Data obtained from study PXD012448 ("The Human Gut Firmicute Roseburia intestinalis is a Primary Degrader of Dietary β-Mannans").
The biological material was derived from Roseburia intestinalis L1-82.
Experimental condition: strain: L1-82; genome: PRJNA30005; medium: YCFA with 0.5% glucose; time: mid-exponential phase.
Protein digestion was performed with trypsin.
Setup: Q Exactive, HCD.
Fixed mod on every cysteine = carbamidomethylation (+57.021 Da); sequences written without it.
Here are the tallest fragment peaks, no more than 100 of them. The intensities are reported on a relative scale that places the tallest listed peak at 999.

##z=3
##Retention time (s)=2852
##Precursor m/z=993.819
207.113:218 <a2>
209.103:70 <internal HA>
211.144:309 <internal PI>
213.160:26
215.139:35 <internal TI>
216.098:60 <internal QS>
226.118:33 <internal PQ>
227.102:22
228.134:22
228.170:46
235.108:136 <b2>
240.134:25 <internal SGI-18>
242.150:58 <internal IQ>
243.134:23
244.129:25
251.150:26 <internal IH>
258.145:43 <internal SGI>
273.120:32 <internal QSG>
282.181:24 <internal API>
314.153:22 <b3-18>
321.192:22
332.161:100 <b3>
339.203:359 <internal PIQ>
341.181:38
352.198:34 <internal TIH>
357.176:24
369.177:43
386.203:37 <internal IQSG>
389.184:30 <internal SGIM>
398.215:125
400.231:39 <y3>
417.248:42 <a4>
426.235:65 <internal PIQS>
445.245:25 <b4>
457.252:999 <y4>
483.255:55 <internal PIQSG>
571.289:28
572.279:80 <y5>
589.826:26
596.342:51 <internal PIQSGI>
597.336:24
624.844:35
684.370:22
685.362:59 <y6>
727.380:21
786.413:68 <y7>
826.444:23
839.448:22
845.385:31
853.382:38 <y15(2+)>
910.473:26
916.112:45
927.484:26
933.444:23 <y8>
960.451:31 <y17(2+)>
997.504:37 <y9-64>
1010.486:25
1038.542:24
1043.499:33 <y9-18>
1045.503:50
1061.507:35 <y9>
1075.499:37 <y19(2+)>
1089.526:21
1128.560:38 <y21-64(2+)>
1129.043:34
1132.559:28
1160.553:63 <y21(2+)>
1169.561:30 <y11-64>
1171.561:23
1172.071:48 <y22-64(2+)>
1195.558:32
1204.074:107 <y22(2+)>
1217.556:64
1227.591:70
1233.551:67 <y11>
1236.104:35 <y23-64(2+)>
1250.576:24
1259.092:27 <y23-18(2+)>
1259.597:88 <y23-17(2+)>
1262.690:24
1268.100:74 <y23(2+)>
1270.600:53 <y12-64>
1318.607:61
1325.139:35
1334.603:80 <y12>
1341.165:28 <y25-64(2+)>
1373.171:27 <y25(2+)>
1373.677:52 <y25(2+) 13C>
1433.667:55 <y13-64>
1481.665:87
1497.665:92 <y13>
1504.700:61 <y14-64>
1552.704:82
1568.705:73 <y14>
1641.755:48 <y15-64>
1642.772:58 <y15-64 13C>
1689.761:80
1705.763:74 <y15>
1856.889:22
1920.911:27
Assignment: YAPIQSGIMVTIHAYTGDQM[+15.9949]TLDGPQR
ID confidence: 99%
Alternative assignments: n/a
PTMs: oxidation on M20
Chemical formula: C129H203N35O42S2
Bond coverage: 19 of 26
Organism: Roseburia intestinalis
Observed mass: 2978.435 Da
Residues whose order the peaks leave open: Y1-A2, G7-I8, M9-V10, T11-I12, G17-D18, P25-R27